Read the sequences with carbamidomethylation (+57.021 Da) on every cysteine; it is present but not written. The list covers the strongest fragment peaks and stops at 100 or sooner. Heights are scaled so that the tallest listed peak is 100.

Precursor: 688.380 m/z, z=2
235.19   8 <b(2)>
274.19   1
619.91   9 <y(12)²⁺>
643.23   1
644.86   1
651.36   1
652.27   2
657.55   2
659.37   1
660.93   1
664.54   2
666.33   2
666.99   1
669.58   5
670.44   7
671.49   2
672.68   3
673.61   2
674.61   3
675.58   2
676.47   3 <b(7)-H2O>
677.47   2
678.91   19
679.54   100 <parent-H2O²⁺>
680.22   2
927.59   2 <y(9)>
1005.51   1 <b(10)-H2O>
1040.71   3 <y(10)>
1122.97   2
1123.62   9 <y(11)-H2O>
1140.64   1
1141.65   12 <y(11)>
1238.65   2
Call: HPTISSASIESLK[+6.0201] 0.80 / something unlisted 0.20
Observed mass: 1374.745 Da

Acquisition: Source species: Saccharomyces cerevisiae. Sample conditions: run type: fraction series; material: mother cells; time: one synchronized cell cycle from virgin G1 cells; fraction: 13. Enzyme used for proteolysis: trypsin. Instrument of acquisition: LTQ Orbitrap. Fragments were measured at unit resolution, so match them within 0.5 m/z.